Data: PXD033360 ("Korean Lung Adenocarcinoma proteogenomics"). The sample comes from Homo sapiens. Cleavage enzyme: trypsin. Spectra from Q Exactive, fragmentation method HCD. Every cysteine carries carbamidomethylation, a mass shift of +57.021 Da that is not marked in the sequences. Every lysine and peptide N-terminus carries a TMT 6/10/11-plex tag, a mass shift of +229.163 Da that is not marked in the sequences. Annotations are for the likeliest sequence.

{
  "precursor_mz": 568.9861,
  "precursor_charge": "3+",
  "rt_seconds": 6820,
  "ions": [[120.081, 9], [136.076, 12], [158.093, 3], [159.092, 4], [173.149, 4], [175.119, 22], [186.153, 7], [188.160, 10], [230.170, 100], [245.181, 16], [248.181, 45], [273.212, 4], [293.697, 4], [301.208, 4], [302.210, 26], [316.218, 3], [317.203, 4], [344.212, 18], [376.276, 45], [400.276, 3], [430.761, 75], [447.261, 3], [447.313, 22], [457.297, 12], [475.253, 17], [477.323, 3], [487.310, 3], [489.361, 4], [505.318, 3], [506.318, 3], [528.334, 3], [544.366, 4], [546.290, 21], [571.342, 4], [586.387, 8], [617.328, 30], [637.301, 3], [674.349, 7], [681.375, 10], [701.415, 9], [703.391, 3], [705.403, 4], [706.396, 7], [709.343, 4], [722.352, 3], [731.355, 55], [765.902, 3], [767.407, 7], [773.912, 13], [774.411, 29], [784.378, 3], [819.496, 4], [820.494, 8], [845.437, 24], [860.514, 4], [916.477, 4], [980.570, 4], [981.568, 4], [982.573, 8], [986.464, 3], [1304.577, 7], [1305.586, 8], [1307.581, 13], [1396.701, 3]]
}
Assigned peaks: {"y1": 376.28, "y2": 447.31, "y3^2": 302.21, "y6": 860.51, "y6^2": 430.76, "y11^2": 681.38, "b1": 344.21, "b2": 475.25, "b3": 546.29, "b4": 617.33, "b6": 845.44, "b7": 916.48, "y3-NH3": 586.39, "y3-NH3^2": 293.70, "y4-NH3": 701.42, "a1": 316.22, "a2": 447.26, "cleaved tag": 230.17}
Proposed peptides: {"NMAALDAADRAK": 0.99}
Formula: C66[13C]8H127N19[15N]2O22S | Theoretical neutral mass: 1703.9394 Da | Explained intensity: 52% | Cleavages seen: 9 of 11 | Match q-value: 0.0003 | Species: Homo sapiens | Order not fixed by the main ion series: L5-D6, A8-D9